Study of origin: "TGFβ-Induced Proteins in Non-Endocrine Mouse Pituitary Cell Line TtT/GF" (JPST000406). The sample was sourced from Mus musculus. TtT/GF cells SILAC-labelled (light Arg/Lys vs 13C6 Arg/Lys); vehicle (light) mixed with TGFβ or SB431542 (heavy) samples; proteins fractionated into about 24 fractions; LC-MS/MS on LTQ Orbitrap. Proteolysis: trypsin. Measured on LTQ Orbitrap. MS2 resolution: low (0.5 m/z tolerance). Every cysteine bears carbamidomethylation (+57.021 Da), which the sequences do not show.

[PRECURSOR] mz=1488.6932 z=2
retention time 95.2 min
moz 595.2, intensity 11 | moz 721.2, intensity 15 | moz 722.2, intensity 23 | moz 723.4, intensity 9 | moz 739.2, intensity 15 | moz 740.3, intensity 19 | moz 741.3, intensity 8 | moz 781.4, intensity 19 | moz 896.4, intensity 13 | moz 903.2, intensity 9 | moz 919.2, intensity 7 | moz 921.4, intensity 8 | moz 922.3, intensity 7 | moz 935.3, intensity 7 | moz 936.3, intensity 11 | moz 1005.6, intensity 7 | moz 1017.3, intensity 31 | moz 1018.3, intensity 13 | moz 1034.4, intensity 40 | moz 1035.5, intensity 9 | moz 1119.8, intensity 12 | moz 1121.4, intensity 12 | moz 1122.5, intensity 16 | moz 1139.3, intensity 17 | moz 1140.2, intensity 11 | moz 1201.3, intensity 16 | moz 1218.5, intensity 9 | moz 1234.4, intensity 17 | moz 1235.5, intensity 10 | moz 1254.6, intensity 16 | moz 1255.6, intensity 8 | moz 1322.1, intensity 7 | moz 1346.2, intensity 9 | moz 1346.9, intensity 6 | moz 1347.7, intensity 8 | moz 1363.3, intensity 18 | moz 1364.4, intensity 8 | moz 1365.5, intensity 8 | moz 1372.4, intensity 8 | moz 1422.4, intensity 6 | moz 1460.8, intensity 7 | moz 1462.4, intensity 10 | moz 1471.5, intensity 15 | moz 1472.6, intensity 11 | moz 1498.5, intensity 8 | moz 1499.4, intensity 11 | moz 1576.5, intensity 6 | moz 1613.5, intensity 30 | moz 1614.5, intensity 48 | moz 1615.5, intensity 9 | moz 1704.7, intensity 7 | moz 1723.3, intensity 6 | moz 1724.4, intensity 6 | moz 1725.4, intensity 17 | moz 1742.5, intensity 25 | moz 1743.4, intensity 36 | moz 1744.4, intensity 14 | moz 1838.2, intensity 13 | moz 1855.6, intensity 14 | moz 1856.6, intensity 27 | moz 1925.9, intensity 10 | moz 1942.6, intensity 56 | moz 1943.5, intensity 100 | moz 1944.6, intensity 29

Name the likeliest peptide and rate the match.
SFVQNYPVVSIEDPFDQDDWGAWQK[Label:13C(6)] (confident, 99%)

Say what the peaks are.
595.2 y5 | 721.2 b6-H2O | 722.2 b6-NH3 | 723.4 b6-NH3 isotope | 739.2 b6 | 781.4 y6 | 896.4 y7 | 935.3 b8 | 1017.3 b9-NH3 | 1018.3 b9-NH3 isotope | 1034.4 b9 | 1035.5 b9 isotope | 1121.4 b10 | 1139.3 y9 | 1140.2 y9 isotope | 1234.4 b11 | 1235.5 b11 isotope | 1254.6 y10 | 1255.6 y10 isotope | 1322.1 y22++ | 1498.5 y12 | 1613.5 y13 | 1704.7 b15-H2O | 1742.5 y14 | 1855.6 y15 | 1942.6 y16

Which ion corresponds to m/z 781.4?
You are looking at y6 at m/z 781.4, which corresponds to the last 6 residues (WGAWQK), charge 1+.

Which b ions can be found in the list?
b6, b8, b9, b10 and b11.